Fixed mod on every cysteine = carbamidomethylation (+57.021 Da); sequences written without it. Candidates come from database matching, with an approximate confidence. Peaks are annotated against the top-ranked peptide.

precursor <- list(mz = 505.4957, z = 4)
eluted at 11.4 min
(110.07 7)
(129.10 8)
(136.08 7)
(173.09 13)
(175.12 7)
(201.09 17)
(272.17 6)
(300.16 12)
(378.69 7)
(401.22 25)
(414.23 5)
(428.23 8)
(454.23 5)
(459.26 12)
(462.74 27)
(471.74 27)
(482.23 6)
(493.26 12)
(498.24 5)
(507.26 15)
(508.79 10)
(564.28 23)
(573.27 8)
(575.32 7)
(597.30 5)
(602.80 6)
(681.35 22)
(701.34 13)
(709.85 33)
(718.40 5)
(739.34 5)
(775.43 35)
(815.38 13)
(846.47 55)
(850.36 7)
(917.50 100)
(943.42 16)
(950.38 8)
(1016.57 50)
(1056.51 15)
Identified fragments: 175.12: y1; 401.22: y3; 564.28: y4; 701.34: y5; 815.38: y6; 943.42: y7; 1056.51: y8; 573.27: y13(3+); 850.36: b7; 482.23: b8(2+); 602.80: b10(2+); 110.07: immonium H; 136.08: immonium Y
Proposed peptide: TSLHCNHILQNHYPER (0.99)
Calculated mass: 2017.9541 Da | Error: -0.2 ppm | Intensity explained: 23% | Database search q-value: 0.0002 | Protein: CRAL-TRIO domain-containing protein (PPAR00522_LOCUS22163, A0A7S0VLS0) | Residues whose order the peaks leave open: T1-L3, H4-H7, P14-E15

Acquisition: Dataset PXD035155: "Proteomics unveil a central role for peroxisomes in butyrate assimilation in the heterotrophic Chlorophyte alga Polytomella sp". Sample organism: Polytomella sp. SAG 198.80. Recorded for this sample: strain: SAG 198.80; material: cells; medium: HBP medium with butyrate (1 gC/L); time: exponential growth phase. Protease: trypsin. Instrument: Q Exactive HF.